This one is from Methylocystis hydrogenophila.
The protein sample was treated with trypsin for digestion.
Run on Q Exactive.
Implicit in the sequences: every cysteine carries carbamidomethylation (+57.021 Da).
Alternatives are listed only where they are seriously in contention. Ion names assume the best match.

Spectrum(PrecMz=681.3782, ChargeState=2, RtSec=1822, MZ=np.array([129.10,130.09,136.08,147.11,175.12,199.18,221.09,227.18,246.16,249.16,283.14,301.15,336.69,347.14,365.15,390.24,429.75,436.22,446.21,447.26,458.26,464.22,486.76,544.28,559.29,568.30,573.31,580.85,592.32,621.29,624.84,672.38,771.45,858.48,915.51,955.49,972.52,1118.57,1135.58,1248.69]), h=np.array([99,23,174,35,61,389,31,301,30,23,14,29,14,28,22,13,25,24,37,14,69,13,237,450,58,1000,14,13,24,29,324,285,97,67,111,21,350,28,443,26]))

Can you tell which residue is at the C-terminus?
R, that is, arginine.

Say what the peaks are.
- y1+, 175.12
- y2+, 246.16
- y5+, 544.28
- y6+, 672.38
- y6++, 336.69
- y7+, 771.45
- y8+, 858.48
- y8++, 429.75
- y9+, 915.51
- y9++, 458.26
- y10+, 972.52
- y10++, 486.76
- y11+, 1135.58
- y11++, 568.30
- y12++, 624.84
- b2+, 227.18
- b3+, 390.24
- b4+, 447.26
- y10-NH3+, 955.49
- y11-NH3+, 1118.57
- y11-H2O++, 559.29
- b6-H2O+, 573.31
- a2+, 199.18
- internal-YG, 221.09
- internal-GGSV, 301.15
- internal-YGGS, 365.15
- Imm-Y, 136.08

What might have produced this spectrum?
ILYGGSVKPSNAR
Conf.: 99%

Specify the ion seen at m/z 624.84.
m/z 624.84 is y12++: the last 12 residues (LYGGSVKPSNAR), charge 2+.